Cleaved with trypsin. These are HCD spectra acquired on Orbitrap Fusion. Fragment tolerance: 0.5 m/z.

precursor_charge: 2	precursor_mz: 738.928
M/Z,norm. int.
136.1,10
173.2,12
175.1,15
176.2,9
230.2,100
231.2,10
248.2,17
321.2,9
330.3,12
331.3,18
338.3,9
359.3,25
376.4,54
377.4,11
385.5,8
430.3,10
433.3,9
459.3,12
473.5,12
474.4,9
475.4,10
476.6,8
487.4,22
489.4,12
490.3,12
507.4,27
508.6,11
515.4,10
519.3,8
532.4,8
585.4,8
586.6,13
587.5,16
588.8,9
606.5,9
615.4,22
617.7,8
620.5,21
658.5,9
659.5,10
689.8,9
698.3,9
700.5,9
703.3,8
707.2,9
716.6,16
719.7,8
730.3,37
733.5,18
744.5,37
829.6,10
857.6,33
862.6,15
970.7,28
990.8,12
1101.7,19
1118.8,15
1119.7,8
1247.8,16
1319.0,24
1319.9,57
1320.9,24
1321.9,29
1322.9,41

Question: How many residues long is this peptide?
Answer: It has 8 residues.

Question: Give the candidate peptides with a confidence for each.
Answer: [+229.1629]-EQQELLMK[+229.1629] - very high

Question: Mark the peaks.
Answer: {"376.4": "y1+", "507.4": "y2+", "620.5": "y3+", "733.5": "y4+", "862.6": "y5+", "1118.8": "y7+", "359.3": "b1+", "487.4": "b2+", "615.4": "b3+", "744.5": "b4+", "857.6": "b5+", "970.7": "b6+", "1101.7": "b7+", "489.4": "y2-H2O+", "331.3": "a1+", "459.3": "a2+", "587.5": "a3+", "829.6": "a5+", "730.3": "p-H2O++", "377.4": "y1+ isotope", "1119.7": "y7+ isotope"}

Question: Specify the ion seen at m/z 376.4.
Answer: The ion y1+ accounts for m/z 376.4: the last residue (K), charge 1+.

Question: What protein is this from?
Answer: WD repeat and HMG-box DNA-binding protein 1 (WDHD1, O75717), residues 760 to 767.